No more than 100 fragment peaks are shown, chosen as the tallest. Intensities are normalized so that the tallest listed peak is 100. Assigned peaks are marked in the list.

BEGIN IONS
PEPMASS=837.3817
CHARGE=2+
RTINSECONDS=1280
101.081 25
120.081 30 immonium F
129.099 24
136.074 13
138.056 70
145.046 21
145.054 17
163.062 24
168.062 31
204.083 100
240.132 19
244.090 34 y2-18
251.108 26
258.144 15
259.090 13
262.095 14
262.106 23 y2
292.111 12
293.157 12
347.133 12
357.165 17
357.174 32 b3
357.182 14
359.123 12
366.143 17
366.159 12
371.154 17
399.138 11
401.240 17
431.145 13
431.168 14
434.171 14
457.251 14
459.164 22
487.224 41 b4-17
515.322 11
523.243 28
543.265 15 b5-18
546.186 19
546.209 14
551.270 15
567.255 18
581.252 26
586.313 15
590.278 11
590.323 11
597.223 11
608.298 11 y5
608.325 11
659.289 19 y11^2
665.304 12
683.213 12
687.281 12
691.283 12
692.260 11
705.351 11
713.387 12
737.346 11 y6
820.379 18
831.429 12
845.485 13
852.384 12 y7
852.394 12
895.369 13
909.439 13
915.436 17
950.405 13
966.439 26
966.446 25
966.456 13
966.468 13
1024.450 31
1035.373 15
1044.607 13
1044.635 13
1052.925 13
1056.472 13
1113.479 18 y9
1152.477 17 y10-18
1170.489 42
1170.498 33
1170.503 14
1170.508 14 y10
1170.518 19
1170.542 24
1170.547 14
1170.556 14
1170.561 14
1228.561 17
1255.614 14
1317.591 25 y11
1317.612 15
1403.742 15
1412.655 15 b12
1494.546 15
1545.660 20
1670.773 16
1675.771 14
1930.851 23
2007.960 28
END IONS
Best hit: IDQFGFNDEKFADQ, 99%
Modifications: none | Elemental formula: C75H104N18O26 | Calculated mass: 1672.7369 Da | Precursor mass error: +7.1 ppm | Bonds covered: 7 of 13 | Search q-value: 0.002 | Source protein: Serine/threonine-protein phosphatase 6 regulatory subunit 3 (PPP6R3, Q5H9R7) | Position in protein: 559-572 | Observed mass: 1672.749 Da

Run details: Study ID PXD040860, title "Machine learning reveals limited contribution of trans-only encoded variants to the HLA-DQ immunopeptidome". Species: Homo sapiens. The sample: run type: fraction series; strain: IHW09004; material: HLA-homozygous B lymphoblastoid cells; medium: RPMI with 15% fetal bovine serum and sodium pyruvate; extract: HLA-DQ-bound peptides (SPVL3 antibody affinity eluate); fraction: RP-HPLC fraction 21. Proteolytic digestion was not part of the sample preparation. The spectra were recorded on TripleTOF 5600.